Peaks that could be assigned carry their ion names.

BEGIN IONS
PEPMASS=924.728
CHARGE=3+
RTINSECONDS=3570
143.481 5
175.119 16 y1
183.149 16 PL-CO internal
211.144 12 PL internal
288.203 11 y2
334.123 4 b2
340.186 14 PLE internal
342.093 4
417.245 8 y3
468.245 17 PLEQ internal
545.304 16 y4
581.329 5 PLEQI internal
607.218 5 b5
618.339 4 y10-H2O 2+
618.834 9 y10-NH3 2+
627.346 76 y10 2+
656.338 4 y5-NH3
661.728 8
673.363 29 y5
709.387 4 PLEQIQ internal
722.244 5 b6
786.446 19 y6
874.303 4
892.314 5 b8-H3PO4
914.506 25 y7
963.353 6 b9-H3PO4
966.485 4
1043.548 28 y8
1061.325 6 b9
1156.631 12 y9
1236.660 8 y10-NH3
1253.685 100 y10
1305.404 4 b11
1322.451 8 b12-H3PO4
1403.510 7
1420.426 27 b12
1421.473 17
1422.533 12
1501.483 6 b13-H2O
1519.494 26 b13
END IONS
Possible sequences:
1. M[Oxidation]WSGEDS[Phospho]TAEDDVPLEQIQQEIR [leaning]
2. M[Oxidation]WSGEDST[Phospho]AEDDVPLEQIQQEIR [doubtful]
3. MW[Oxidation]SGEDS[Phospho]TAEDDVPLEQIQQEIR [doubtful]
Source protein: Condensin complex subunit dpy-26 (dpy-26, G5EGE9); Protein positions: 610-632; Observed mass: 2771.162 Da

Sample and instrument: The sample was taken from Caenorhabditis elegans. Conditions of this sample: treatment: BS3 cross-linking; dose: 0.5 mM BS3; extract: in-gel trypsin digest of cross-linked bands. Digestion enzyme: trypsin. Recorded on Orbitrap Ascend.